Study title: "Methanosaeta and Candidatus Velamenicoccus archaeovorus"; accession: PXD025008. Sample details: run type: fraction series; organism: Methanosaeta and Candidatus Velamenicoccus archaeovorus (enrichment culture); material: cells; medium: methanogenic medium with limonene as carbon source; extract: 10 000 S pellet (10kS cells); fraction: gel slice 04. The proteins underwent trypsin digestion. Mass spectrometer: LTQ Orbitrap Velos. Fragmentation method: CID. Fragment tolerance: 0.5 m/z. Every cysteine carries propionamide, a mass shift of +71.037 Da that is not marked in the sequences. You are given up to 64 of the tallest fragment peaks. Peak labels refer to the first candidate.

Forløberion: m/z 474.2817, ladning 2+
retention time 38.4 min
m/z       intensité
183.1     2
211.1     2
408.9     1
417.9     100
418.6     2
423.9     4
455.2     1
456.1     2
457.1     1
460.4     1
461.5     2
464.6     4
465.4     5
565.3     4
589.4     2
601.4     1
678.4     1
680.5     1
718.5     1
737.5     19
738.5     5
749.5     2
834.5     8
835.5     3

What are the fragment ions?
183.1 is a2, 211.1 is b2, 417.9 is y8^2+, 465.4 is precursor-H2O^2+, 737.5 is y7, 738.5 is y7 M+1, 834.5 is y8, 835.5 is y8 M+1

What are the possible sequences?
1. LPGGLYISK (confidence 99%)

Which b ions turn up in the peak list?
b2.

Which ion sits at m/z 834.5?
You are looking at y8 at m/z 834.5, which corresponds to the last 8 residues (PGGLYISK), charge 1+.

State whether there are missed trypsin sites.
No.